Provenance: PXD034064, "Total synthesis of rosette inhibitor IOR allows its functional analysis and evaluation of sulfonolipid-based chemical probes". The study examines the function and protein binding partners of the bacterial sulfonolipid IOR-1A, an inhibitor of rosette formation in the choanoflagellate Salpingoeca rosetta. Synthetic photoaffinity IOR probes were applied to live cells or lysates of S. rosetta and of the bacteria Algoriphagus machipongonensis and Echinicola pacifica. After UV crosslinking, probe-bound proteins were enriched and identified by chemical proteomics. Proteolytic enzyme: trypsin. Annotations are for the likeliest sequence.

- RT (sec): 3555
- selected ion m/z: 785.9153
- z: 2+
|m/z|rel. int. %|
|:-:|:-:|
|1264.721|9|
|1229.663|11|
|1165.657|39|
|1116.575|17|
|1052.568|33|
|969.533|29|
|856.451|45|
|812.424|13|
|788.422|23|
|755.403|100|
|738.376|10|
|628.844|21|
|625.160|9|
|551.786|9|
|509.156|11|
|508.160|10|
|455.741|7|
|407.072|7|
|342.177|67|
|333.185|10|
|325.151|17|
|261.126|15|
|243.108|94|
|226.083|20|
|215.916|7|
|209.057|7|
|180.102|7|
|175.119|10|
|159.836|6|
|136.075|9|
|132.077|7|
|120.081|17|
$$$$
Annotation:
* 175.119 = y1 +R
* 333.185 = y3 +SA
* 755.403 = y7
* 856.451 = y8 +T
* 969.533 = y9 +L
* 1116.575 = y10 +M[Oxidation]
* 1229.663 = y11 +I
* 243.108 = b2 +NQ
* 342.177 = b3 +V
* 738.376 = y7-NH3
* 1052.568 = y10-CH4SO
* 1165.657 = y11-CH4SO
* 1264.721 = y12-CH4SO
* 226.083 = b2-NH3
* 325.151 = b3-NH3
* 261.126 = int IM[Oxidation]
Best match: NQVIM[Oxidation]LTPPVESAR, 0.99
Calculated monoisotopic mass: 1569.8185 Da; Precursor mass error: -1.5 ppm; Source protein: Dynein heavy chain, cytoplasmic (PTSG_05192, F2UAS2); Residues: 912-925; Species: Salpingoeca rosetta; Neutral mass: 1569.816 Da; Order not fixed by the main ion series: N1-Q2, P8-E11, S12-A13